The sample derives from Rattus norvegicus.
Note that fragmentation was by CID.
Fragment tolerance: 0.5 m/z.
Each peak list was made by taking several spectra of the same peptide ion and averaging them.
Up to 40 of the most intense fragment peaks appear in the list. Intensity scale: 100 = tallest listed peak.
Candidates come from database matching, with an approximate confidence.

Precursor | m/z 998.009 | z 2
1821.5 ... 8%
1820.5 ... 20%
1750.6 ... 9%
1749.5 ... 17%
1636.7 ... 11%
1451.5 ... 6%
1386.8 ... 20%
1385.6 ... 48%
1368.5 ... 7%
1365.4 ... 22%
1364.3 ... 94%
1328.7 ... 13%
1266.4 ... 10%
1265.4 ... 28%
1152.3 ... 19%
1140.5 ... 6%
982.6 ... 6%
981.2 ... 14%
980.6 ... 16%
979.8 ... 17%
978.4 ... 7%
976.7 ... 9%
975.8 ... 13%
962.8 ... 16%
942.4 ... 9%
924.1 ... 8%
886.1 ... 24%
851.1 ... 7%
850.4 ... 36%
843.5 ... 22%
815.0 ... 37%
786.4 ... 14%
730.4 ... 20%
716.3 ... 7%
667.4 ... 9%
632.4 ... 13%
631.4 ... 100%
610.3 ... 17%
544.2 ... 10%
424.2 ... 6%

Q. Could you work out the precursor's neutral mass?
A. Mass (neutral) 1994.003 Da, computed as (m/z − 1.00728) × 2.

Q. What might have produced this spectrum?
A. {"Q(pyro)LAAGWGPC(cam)EVLVSNALAR": "99%"}

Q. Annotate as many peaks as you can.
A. 424.2 (b5); 544.2 (y5); 610.3 (b6); 631.4 (y6); 632.4 (y6 isotope); 667.4 (b7); 730.4 (y7); 786.4 (y14++); 815.0 (y15++); 843.5 (y8); 850.4 (y16++); 886.1 (y17++); 924.1 (b9); 942.4 (y9); 1152.3 (b11); 1265.4 (b12); 1266.4 (b12 isotope); 1328.7 (y12); 1364.3 (b13); 1365.4 (b13 isotope); 1368.5 (y13-NH3); 1385.6 (y13); 1451.5 (b14); 1636.7 (b16)

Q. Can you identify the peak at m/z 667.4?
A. Identity of m/z 667.4: b7 - the first 7 residues (QLAAGWG), charge 1+.

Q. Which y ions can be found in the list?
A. y5, y6, y7, y8, y9, y12, y13, y14, y15, y16 and y17.

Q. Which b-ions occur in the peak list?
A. b5, b6, b7, b9, b11, b12, b13, b14 and b16.

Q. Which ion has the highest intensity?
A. m/z 631.4 is assigned as y6, that is, the last 6 residues (SNALAR), charge 1+.